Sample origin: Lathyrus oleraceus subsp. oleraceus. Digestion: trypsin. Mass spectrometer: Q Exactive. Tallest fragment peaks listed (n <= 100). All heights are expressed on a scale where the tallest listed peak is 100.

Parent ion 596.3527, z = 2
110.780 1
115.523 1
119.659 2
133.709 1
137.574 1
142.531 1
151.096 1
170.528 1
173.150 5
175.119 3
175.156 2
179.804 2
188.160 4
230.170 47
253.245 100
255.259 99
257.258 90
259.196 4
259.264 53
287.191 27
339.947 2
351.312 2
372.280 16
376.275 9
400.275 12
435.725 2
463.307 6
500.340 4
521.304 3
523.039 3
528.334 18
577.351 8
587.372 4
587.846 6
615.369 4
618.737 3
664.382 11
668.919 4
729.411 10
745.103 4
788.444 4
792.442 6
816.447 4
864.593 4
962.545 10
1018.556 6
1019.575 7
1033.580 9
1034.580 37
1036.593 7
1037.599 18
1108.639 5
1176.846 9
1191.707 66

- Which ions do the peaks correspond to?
  y1 +K(+229.16) (376.275); y2 +S (463.307); y3 +N (577.351); y4 +S (664.382); y5 +Q (792.442); b1 +(+229.16)-G (287.191); b2 +I (400.275); b3 +Q (528.334); b4 +S (615.369); b5 +N (729.411); b6 +S (816.447); a1 (259.196); a2 (372.280); a3 (500.340); a4 (587.372); a6 (788.444); parent-NH3++ (587.846); parent (1191.707); whole tag (230.170)

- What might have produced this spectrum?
  * (+229.16)-GIQSNSK(+229.16): 0.90

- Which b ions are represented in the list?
  b1, b2, b3, b4, b5 and b6.

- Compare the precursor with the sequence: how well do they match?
  We calculate m/z 596.3585, so the error is -9.8 ppm.

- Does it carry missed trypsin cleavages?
  Zero missed sites.